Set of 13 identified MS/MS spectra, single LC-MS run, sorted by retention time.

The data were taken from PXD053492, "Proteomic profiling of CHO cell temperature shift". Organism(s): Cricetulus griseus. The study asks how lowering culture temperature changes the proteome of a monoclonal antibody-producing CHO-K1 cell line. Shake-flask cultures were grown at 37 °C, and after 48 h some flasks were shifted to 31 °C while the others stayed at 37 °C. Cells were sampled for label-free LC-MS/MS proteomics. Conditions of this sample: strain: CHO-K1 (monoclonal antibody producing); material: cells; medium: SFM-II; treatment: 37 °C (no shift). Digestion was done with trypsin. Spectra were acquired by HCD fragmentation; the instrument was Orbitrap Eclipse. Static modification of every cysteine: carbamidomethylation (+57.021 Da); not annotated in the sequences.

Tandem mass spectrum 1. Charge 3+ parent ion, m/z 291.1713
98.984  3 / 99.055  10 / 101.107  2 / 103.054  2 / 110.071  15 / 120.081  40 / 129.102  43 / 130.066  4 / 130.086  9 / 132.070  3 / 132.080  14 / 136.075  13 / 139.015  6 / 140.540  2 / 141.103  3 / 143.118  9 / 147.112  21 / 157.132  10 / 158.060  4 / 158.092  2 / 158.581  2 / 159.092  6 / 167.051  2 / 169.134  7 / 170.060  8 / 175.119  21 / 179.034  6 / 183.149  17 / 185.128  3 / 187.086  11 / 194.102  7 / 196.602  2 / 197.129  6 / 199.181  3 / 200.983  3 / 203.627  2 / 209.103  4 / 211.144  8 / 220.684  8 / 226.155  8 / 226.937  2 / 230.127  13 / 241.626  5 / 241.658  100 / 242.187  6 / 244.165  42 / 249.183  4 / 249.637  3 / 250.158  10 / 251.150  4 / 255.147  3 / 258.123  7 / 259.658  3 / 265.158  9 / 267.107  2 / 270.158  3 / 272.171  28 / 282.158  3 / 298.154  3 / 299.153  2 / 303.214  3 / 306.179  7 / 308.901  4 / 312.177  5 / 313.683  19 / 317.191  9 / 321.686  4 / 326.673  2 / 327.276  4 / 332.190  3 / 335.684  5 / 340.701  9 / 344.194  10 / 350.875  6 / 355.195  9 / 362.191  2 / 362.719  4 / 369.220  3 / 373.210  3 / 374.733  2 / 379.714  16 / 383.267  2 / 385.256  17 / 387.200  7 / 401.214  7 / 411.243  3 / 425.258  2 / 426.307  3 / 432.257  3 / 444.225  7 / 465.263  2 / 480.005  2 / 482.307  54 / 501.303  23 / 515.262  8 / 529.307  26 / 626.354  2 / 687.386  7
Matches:
* LAWKEPK - high, 99%
Formula: C42H66N10O10; Monoisotopic mass: 870.4963 Da; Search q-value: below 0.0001; Order taken from the database: none
Peaks accounted for: y1-H2O 129.102; y2 244.165; y4 501.303; y1 147.112; y6 2+ 379.714; a2 157.132; b4 2+ 250.158; y5 2+ 344.194; y3-H2O 355.195; y1-NH3 130.086; y2-H2O 226.155; y5 687.386; immonium W 159.092; y5-NH3 2+ 335.684; y4 2+ 251.150; b2 185.128; y3 373.210; immonium K 101.107

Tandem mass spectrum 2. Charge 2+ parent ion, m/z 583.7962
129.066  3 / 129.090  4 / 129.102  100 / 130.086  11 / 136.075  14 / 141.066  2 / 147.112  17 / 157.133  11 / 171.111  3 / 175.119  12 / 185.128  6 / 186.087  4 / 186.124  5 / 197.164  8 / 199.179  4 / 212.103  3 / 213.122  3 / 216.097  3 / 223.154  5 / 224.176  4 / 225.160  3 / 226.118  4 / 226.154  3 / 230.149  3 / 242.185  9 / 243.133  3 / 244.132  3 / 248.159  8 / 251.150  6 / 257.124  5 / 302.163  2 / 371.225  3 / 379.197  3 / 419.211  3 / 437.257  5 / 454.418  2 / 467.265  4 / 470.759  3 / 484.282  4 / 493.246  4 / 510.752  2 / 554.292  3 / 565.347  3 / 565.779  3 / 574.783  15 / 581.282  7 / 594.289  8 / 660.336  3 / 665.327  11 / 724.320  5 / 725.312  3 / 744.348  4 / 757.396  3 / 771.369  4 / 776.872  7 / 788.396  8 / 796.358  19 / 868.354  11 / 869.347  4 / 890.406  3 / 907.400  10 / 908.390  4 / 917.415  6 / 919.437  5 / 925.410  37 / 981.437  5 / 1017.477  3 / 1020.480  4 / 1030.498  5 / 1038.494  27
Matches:
* KLEMATNMTK - high, 99%
Formula: C48H87N13O16S2; Monoisotopic mass: 1165.5835 Da; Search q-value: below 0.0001; Species: Cricetulus griseus; Order taken from the database: none
Peaks accounted for: y1-H2O 129.102; y8 925.410; y9 1038.494; y7 796.358; y1 147.112; prec-H2O 2+ 574.783; y6 665.327; y1-NH3 130.086; y8-H2O 907.400; b2 242.185; y5 594.289; b7 788.396; y2 248.159; b8 919.437; y4 493.246; b9 1020.480; b2-H2O 224.176; y8-NH3 908.390; b7-NH3 771.369; int(LE) 243.133; b3 371.225; int(TN) 216.097; y3 379.197; y2-H2O 230.149; b2-NH3 225.160; b9 2+ 510.752

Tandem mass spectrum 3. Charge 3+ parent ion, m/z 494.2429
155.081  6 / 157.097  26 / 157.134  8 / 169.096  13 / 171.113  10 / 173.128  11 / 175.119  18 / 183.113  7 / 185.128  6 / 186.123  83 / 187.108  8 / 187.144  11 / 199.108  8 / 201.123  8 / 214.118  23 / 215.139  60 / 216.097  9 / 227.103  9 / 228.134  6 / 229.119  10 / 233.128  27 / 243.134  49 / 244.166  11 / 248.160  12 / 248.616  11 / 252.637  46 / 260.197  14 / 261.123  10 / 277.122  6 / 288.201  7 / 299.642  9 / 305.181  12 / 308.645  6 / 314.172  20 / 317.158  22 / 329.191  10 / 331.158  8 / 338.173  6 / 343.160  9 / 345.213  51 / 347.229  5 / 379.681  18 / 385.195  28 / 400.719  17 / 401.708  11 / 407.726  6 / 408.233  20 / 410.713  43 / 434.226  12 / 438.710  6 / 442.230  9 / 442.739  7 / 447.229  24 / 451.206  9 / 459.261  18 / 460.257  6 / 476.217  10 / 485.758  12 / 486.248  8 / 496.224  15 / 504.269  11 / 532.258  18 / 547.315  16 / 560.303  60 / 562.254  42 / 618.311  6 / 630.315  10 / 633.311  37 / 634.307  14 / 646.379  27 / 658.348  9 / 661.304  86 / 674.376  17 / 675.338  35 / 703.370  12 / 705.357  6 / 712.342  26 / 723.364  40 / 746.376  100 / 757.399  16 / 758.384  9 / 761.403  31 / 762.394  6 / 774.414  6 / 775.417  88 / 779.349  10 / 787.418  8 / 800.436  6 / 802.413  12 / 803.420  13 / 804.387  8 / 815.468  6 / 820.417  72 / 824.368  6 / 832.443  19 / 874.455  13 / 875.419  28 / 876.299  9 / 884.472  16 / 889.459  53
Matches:
* GGNRFEPYTNPTK - high, 99%
Formula: C65H97N19O21; Monoisotopic mass: 1479.7106 Da; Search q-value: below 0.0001; Order taken from the database: G1-R4, T9-N10, T12-K13
Peaks accounted for: b6 661.304; y7 820.417; y5 560.303; y3 345.213; y7 2+ 410.713; y6 723.364; a6 633.311; b4 385.195; b5 532.258; b7 2+ 379.681; y2 248.160; y7-H2O 802.413; a5 504.269; y7-H2O 2+ 401.708; int(PYTN) 476.217; y4-NH3 442.230; b6 2+ 331.158; y6-H2O 705.357; y10-NH3 2+ 618.311
Further peaks fit a co-eluting peptide: VGASGVEEIK/2 at m/z 494.77, with b2 157.097; b3 228.134; y2 260.197; y7 761.403; y8 832.443; y9 889.459

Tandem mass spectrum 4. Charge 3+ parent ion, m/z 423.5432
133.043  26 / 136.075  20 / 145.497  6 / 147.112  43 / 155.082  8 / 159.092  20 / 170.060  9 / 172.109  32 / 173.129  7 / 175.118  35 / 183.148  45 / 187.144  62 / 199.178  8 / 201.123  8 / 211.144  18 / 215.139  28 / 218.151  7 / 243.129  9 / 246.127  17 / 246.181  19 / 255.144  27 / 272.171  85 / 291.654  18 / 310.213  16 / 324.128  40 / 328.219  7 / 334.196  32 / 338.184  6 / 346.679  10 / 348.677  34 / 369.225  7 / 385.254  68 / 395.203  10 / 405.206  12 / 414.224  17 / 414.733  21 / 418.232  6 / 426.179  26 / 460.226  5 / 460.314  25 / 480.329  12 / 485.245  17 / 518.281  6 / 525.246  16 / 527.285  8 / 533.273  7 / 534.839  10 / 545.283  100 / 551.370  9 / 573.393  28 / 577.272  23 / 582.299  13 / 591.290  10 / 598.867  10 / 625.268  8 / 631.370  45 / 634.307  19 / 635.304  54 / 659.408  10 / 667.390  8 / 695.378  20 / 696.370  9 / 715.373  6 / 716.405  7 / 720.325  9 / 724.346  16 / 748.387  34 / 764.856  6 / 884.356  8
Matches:
* GEHVPGFCLPR - high, 99%
Formula: C56H85N17O15S; Monoisotopic mass: 1267.6132 Da; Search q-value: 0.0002; Order taken from the database: G1-H3, V4-G6
Peaks accounted for: y4 545.283; y2 272.171; y3 385.254; b3 324.128; y1 175.118; y2-NH3 255.144; immonium C(cam) 133.043; b6 577.272; b7 724.346; y5 2+ 346.679; b8 884.356; y9-NH3 2+ 533.273
Further peaks fit a co-eluting peptide: AQREPLLTLVK/3 at m/z 423.26, with y1 147.112; y2 246.181; y4 460.314; b4 485.245; y5 573.393; b5 582.299; b6 695.378

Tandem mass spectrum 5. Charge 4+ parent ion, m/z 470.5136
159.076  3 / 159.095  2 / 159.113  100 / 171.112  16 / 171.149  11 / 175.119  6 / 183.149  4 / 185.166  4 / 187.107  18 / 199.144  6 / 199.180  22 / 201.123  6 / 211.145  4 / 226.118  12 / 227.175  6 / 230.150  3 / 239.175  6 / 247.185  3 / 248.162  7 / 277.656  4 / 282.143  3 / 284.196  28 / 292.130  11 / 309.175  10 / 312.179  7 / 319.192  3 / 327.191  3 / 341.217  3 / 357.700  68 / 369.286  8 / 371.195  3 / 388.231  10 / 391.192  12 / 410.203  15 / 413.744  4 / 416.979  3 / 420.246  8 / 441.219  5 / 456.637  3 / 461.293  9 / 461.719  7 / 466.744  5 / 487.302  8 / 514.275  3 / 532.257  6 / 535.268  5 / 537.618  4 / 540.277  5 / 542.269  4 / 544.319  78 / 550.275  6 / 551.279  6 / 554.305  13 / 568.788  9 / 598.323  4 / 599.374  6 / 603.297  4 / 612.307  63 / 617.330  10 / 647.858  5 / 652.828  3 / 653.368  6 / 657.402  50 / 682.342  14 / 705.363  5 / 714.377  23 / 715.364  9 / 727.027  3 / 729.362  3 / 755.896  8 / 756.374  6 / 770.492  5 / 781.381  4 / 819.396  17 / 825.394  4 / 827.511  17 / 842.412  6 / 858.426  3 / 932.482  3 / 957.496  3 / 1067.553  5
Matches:
* GLVVTDVKAEDVVLEHR - fairly high, 90%
Formula: C82H139N23O27; Monoisotopic mass: 1878.0211 Da; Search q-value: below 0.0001; Order taken from the database: G1-L2, A9-V12
Peaks accounted for: b2 171.112; y4 554.305; y13 2+ 755.896; y2 312.179; y1 175.119; y5 653.368; y3 441.219; y11 2+ 647.858; y9 1067.553; y12 2+ 705.363; y4 2+ 277.656; y10 2+ 598.323; y5 2+ 327.191
Further peaks fit a co-eluting peptide: SVSGFLHFDTATK/3 at m/z 470.57, with b2 187.107; y2 248.162; y4 420.246; y5 535.268; y6 682.342; y7 819.396; y8 932.482

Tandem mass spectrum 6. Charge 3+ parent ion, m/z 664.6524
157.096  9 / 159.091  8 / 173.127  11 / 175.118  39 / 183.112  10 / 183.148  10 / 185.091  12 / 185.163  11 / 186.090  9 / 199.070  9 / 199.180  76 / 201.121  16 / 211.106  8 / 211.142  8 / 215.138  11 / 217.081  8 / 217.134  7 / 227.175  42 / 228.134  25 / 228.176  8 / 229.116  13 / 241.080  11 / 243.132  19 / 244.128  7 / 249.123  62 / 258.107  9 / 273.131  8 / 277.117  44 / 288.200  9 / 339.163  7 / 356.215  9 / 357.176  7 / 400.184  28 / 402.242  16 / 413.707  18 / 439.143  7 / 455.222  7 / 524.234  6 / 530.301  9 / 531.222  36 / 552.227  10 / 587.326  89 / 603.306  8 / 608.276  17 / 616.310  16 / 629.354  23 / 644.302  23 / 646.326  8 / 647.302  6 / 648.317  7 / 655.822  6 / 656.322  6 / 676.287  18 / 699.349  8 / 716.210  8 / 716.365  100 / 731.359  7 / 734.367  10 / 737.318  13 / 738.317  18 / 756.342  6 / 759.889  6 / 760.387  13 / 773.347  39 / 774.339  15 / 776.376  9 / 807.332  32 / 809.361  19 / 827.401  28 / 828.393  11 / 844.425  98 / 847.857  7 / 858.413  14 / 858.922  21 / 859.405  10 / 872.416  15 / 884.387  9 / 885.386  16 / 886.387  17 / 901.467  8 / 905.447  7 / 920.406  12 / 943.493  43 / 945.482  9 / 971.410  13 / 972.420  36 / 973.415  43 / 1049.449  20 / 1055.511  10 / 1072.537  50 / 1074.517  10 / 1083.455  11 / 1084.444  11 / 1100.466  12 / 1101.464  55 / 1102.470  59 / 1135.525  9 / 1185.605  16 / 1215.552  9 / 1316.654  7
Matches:
* FEPSSQMIEVQEGQNLR - high, 99%
Formula: C84H134N24O30S; Monoisotopic mass: 1990.9418 Da; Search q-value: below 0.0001; Order taken from the database: F1-E2, P3-Q6
Peaks accounted for: y6 716.365; y7 844.425; y5 587.326; a2 249.123; y9 1072.537; b2 277.117; y8 943.493; y1 175.118; int(PSSQM) 531.222; b7 807.332; y7-NH3 827.401; int(PSSQMI) 644.302; y15 2+ 13C 858.922; b9 1049.449; b6 676.287; y7-H2O 2+ 413.707; y3 402.242; y10 1185.605; y15 2+ 858.413; b8 920.406; y9-NH3 1055.511; y2 288.200; y4 530.301; y6-NH3 699.349; int(EVQ) 357.176; int(EVQ-H2O) 339.163; y11 1316.654
Further peaks fit a co-eluting peptide: LLESFENMTSR/2 at m/z 663.82, with b2 227.175; b3 356.215; y5 608.276; y6 737.318; y7 884.387; y9 1100.466

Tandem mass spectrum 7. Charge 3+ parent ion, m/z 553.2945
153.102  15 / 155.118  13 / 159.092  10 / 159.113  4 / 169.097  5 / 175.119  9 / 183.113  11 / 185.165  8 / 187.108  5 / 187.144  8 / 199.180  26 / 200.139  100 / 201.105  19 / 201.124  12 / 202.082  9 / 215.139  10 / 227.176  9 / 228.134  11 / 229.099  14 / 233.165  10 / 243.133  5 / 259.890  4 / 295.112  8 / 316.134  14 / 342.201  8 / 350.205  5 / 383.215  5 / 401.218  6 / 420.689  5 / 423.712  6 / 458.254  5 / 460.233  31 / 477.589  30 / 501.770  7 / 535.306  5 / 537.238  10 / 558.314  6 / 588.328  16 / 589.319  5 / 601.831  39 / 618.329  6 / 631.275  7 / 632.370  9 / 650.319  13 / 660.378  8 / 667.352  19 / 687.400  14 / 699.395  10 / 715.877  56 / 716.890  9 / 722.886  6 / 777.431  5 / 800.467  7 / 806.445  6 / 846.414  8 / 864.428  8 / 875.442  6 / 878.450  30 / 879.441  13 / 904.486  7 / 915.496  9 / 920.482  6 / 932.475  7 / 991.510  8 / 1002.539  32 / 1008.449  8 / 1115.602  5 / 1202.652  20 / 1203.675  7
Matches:
* NIPMSISDIVKPGMR - high, 99%
Formula: C71H124N20O21S2; Monoisotopic mass: 1656.8691 Da; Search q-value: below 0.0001; Species: Cricetulus griseus; Order taken from the database: N1-I2, P12-M14
Peaks accounted for: a2 200.139; y13 2+ 715.877; y11 2+ 601.831; y9 1002.539; y4 460.233; y13 3+ 477.589; y11 1202.652; y12 2+ 667.352; int(PM-CO) 201.105; y5 588.328; int(PMS) 316.134; y6 687.400; int(PM) 229.099; int(SI) 201.124; b2 228.134; int(SI-H2O) 183.113; y1 175.119; y8 915.496; int(PMSISD) 631.275; y9 2+ 501.770; y7 800.467; y10 2+ 558.314; y8 2+ 458.254

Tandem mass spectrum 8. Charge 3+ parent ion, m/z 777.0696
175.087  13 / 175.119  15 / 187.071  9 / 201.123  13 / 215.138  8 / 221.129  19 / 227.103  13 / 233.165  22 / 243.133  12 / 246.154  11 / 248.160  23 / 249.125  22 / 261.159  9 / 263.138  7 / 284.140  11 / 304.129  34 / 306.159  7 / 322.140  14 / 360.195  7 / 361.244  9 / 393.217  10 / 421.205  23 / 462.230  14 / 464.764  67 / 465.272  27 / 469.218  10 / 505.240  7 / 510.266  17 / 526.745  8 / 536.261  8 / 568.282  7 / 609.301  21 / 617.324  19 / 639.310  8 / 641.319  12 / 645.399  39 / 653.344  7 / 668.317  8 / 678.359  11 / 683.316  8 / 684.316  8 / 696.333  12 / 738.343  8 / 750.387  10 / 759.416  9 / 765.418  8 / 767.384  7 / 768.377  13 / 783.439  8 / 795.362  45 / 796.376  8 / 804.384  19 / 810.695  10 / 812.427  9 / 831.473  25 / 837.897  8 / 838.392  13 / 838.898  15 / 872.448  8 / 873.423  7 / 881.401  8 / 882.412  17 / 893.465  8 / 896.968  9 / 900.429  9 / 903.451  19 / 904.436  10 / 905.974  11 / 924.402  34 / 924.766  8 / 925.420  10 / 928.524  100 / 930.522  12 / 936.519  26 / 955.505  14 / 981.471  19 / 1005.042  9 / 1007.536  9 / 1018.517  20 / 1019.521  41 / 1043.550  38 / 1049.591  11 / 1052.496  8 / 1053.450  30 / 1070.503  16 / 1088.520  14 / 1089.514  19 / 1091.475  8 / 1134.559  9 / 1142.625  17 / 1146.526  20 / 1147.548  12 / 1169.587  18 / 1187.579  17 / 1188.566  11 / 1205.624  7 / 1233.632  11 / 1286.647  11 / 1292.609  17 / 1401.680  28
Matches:
* ASYVVWGHSTVVDPWGQVLTK - high, 99%
Formula: C109H161N27O30; Monoisotopic mass: 2328.1903 Da; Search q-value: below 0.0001; Species: Cricetulus griseus; Order taken from the database: A1-Y3, V5-W6, G7-H8, S9-T10, G16-V18, T20-K21
Peaks accounted for: y8 928.524; y8 2+ 464.764; y6 645.399; y9 1043.550; b3-H2O 304.129; b13 1401.680; y7 831.473; y2 248.160; b4 421.205; b10 13C 1089.514; b11-H2O 1169.587; y10 1142.625; b11 1187.579; b8-H2O 882.412; b10-H2O 1070.503; b10 1088.520; b3 322.140; b12 1286.647; int(PWGQ) 469.218; y15 2+ 812.427; y16-NH3 2+ 896.968; b8 900.429; y3 361.244

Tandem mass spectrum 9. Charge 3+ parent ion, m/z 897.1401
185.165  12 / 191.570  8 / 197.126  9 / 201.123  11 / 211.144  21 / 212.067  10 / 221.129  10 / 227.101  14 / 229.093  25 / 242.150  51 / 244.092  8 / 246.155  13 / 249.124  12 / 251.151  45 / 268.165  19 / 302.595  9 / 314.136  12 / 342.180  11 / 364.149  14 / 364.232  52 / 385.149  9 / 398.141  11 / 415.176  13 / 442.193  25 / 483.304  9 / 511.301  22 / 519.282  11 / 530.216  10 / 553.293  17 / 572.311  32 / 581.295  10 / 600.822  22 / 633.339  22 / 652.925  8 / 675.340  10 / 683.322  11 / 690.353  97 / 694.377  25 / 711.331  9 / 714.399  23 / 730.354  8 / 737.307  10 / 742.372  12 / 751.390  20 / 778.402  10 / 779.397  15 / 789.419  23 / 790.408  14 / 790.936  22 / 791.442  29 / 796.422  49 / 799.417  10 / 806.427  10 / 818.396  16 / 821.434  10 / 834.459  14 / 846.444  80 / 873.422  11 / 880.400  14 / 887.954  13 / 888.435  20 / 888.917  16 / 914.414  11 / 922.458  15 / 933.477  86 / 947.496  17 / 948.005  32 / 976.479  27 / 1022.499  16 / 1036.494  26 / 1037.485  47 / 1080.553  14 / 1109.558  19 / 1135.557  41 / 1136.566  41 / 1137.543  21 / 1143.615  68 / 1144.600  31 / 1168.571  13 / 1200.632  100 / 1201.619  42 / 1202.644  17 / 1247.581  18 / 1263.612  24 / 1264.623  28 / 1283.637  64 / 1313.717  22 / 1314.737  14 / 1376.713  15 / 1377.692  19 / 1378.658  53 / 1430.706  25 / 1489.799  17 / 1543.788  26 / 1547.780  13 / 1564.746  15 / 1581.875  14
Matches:
* IQIPESQPESPGLLGPISGVGGGGLSSR - high, 99%
Formula: C116H193N33O40; Monoisotopic mass: 2688.4083 Da; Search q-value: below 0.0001; Species: Cricetulus griseus; Order taken from the database: I1-Q2, I3-Q7, P8-E9, P11-G12, P16-I17, G24-R28
Peaks accounted for: y14 1200.632; y8 690.353; y11 933.477; y10 846.444; y13 1143.615; b2 242.150; b7 796.422; y21 2+ 13C 948.005; y13 2+ 572.311; y18 2+ 13C 791.442; b12 13C 1264.623; int(GGGG) 229.093; int(PESQ) 442.193; b12 1263.612; y9 789.419; y18 2+ 790.936; y14 2+ 600.822; y15 1313.717; y7 633.339; b10 1109.558; int(PGL) 268.165; b14 1489.799; y21 2+ 947.496; b7-NH3 779.397; b13 1376.713; y19 2+ 834.459; int(PES) 314.136; y5 519.282; b7-H2O 778.402; int(PESPGL) 581.295

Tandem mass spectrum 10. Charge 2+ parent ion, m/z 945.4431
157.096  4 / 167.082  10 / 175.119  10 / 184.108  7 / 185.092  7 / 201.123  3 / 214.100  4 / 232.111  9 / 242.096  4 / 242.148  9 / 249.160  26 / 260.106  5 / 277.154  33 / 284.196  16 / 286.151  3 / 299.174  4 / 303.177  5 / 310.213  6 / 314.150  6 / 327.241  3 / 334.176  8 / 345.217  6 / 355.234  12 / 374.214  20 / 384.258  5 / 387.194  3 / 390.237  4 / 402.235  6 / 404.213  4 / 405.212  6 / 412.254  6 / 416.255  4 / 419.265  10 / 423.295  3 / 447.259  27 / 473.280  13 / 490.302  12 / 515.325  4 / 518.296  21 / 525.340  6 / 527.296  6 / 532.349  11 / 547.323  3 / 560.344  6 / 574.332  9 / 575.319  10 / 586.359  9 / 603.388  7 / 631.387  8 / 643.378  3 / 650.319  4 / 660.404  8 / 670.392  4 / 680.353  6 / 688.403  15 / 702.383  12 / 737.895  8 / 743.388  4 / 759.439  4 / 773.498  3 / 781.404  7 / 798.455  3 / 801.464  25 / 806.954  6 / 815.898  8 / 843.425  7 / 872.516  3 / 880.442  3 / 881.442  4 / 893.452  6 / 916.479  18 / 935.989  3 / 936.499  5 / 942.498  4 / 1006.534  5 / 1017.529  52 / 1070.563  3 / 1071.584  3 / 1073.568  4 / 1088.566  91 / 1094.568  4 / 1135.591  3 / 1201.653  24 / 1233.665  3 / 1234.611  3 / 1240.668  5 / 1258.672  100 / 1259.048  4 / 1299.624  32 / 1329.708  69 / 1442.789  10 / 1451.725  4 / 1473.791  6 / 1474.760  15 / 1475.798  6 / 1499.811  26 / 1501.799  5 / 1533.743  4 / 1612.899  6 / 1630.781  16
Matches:
* QMPSFPEMVYYIQEK - fairly high, 90%
Formula: C87H128N18O25S2; Monoisotopic mass: 1888.8739 Da; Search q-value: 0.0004; Species: Cricetulus griseus; Order taken from the database: Q1-M2, S4-F5, P6-M8, Y11-I12, Q13-K15
Peaks accounted for: y10 1299.624; y13 1630.781; a2 232.111; y13 2+ 815.898; y6 843.425; y5 680.353; b2 260.106; y12 1533.743; b2-H2O 242.096; y10 2+ 650.319; y3 404.213; y7 942.498; y3-NH3 387.194
Further peaks fit a co-eluting peptide: LYIGLAGLATDVQTVAQR/2 at m/z 945.03, with y1 175.119; b2 277.154; y2 303.177; y3 374.214; b3 390.237; b4 447.259; y4 473.280; b5 560.344; y5 574.332; b7 688.403; y8 916.479; y9 1017.529; y10 1088.566; y11 1201.653; y12 1258.672; y13 1329.708; y14 1442.789; y15 1499.811; y16 1612.899

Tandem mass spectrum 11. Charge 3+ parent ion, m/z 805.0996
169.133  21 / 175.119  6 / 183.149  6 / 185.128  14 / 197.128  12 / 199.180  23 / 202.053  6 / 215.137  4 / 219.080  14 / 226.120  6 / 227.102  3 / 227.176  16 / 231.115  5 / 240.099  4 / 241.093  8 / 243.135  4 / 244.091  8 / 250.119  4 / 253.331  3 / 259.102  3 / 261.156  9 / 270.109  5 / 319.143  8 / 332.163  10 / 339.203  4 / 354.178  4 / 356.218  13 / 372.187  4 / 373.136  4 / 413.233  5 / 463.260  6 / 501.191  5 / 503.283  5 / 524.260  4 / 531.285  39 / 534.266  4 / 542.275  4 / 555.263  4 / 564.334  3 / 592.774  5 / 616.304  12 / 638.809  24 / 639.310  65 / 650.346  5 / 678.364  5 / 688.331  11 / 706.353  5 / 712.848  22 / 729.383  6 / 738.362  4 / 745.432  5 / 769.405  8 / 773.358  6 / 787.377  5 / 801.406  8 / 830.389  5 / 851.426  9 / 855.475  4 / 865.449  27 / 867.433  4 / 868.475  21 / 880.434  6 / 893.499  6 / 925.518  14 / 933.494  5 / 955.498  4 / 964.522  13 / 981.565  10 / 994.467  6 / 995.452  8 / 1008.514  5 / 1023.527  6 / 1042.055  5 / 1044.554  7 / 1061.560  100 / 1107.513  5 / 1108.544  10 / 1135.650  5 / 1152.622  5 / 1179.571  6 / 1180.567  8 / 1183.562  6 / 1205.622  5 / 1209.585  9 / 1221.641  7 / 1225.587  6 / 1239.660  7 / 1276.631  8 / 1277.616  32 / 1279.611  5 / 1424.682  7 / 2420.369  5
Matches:
* LIEIGENVLNGSIPVSQFEINK - high, 99%
Formula: C108H177N27O35; Monoisotopic mass: 2412.2900 Da; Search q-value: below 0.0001; Order taken from the database: I4-N7, N10-G11, S16-Q17, E19-I20, N21-K22
Peaks accounted for: y9 1061.560; y9 2+ 531.285; y7 865.449; a2 199.180; b8 868.475; b2 227.176; b3 356.218; y8 964.522; int(PVSQFE) 688.331; b9 981.565; y2 261.156; int(NGS-H2O) 241.093; b7 769.405; y9-NH3 1044.554; b12-H2O 1221.641; b12 1239.660; b11 1152.622; y5 650.346; y4 503.283; int(LNGS) 372.187; int(NGS) 259.102

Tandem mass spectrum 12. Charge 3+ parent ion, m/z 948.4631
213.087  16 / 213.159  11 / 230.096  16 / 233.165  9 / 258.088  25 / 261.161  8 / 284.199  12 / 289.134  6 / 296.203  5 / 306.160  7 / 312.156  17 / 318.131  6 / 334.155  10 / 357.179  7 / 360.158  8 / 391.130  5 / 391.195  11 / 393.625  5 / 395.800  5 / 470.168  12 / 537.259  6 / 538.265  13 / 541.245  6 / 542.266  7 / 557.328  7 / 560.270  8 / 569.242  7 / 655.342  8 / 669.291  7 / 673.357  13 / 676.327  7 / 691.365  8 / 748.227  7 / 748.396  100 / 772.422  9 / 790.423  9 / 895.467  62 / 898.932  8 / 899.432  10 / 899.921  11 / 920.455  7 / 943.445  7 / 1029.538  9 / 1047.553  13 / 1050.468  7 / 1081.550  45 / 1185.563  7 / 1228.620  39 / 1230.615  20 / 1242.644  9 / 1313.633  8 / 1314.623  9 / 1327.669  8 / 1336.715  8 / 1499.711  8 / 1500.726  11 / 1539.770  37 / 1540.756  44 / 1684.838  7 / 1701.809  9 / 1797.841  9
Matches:
* IFTESIVEQPCPDVFWFPIFSER - high, 99%
Formula: C135H191N29O37S; Monoisotopic mass: 2842.3676 Da; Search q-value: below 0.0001; Order taken from the database: I1-F2, T3-I6, E8-Q9, P10-C11, P12-D13, P18-I19, S21-R23
Peaks accounted for: y6 748.396; y7 895.467; y8 1081.550; y9 1228.620; y12 1539.770; int(PDV) 312.156; int(PD) 213.087; b9 1047.553; y4 538.265; b6-H2O 673.357; int(PCPD) 470.168; y3 391.195; int(IV) 213.159; int(FW) 334.155; y14 2+ 13C 899.432; b7 790.423; b9-H2O 1029.538; b7-H2O 772.422; a2 233.165; y10 1327.669; b2 261.161; y14 2+ 898.932; y10-H2O 2+ 655.342; b5-H2O 560.270; b6 691.365; int(PCPDV) 569.242; int(VEQ) 357.179; int(FW-CO) 306.160; int(TES) 318.131

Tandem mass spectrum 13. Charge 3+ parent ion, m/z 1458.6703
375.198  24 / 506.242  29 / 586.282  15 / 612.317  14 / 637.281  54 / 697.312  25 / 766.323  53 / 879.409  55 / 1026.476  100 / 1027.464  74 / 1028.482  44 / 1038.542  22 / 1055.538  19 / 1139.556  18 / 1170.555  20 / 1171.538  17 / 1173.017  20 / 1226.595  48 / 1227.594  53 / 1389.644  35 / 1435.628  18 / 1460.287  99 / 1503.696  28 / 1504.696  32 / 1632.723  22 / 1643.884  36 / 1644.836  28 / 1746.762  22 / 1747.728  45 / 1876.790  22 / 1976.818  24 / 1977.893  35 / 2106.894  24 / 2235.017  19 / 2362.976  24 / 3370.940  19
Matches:
* QLETNQLDIDATLEELSVQQETEDQNYSIFLEMMEAR - fairly high, 90%
Formula: C185H293N47O71S2; Monoisotopic mass: 4373.0203 Da; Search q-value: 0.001; Order taken from the database: Q1-N5, Q6-I9, A11-E23, D24-Q25, E35-R37
Peaks accounted for: y8 1026.476; y7 879.409; y5 637.281; y6 766.323; y10 13C 1227.594; y10 1226.595; y11 1389.644; y12 13C 1504.696; y4 506.242; y12 1503.696; b6-NH3 697.312; y3 375.198; y14 1746.762; b10 1170.555; y19-NH3 2+ 1173.017; b9 1055.538; y9 1139.556; b5 586.282